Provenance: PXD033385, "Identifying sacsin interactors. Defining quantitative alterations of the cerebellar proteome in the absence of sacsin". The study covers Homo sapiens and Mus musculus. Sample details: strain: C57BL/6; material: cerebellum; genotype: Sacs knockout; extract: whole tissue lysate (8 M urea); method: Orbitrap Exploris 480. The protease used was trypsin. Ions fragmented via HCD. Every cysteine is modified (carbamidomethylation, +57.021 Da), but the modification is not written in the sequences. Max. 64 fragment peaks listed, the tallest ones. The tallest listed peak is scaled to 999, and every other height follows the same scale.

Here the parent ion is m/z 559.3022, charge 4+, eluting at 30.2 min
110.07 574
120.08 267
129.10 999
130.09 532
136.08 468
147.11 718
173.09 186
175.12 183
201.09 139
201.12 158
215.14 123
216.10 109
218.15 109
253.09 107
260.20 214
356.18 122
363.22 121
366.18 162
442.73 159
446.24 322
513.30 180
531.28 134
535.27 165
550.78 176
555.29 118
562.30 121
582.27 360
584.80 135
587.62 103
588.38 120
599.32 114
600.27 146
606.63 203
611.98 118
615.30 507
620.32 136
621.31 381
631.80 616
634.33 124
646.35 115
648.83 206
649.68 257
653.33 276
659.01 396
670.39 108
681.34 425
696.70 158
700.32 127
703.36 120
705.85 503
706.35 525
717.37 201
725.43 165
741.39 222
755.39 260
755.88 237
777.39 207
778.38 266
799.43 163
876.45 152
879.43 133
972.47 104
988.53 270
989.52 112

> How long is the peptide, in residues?
21 amino acid residues.

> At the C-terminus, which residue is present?
Lysine, K.

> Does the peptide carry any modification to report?
No, nothing to report.

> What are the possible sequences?
RIMRPDDANVAGNVHGGTILK
Match confidence: 0.99

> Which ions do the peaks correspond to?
{"imm. H": 110.07, "y1-H2O": 129.10, "y1-NH3": 130.09, "y1": 147.11, "b3²⁺": 201.12, "internal GGT": 216.10, "y2": 260.20, "y7²⁺": 363.22, "b7²⁺": 442.73, "b9²⁺": 535.27, "b10²⁺": 584.80, "b17³⁺": 587.62, "y6": 588.38, "b11²⁺": 620.32, "b18³⁺": 621.31, "b12²⁺": 648.83, "b19³⁺": 659.01, "b20³⁺": 696.70, "b13²⁺": 705.85, "b13²⁺ 13C": 706.35, "y7": 725.43, "b14²⁺": 755.39}

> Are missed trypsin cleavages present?
1, C-terminal to R1.